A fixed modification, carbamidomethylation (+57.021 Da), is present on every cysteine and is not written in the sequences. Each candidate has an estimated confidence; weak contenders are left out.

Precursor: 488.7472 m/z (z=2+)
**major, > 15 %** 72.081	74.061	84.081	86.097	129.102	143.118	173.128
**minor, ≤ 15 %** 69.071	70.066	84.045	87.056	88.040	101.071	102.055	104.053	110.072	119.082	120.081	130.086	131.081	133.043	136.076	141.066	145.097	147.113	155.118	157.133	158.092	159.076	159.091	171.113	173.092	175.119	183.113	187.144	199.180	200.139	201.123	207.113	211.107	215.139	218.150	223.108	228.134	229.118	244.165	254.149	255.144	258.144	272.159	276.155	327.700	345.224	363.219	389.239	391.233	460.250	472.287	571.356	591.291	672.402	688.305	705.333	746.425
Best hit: TGINMDAVR
Estimated confidence: high, 99%
Chemical formula: C39H69N13O14S | Precursor error: -0.9 ppm | Cleavages seen: 6 of 8 | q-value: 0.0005
Peak annotations: [(72.081, "imm. V"), (74.061, "a(1)"), (86.097, "imm. L/I"), (87.056, "imm. N"), (88.040, "imm. D"), (104.053, "imm. M"), (131.081, "a(2)"), (141.066, "b(2)-H2O"), (143.118, "int GI-CO"), (158.092, "y(1)-NH3"), (159.076, "b(2)"), (171.113, "int GI"), (175.119, "y(1)"), (200.139, "int IN-CO"), (228.134, "int IN"), (244.165, "a(3)"), (254.149, "b(3)-H2O"), (272.159, "b(3)"), (345.224, "y(3)"), (460.250, "y(4)"), (591.291, "y(5)"), (688.305, "y(6)-NH3"), (705.333, "y(6)")]

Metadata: Digestion was done with trypsin. Peptides were fragmented with HCD and the spectra were recorded on Q Exactive.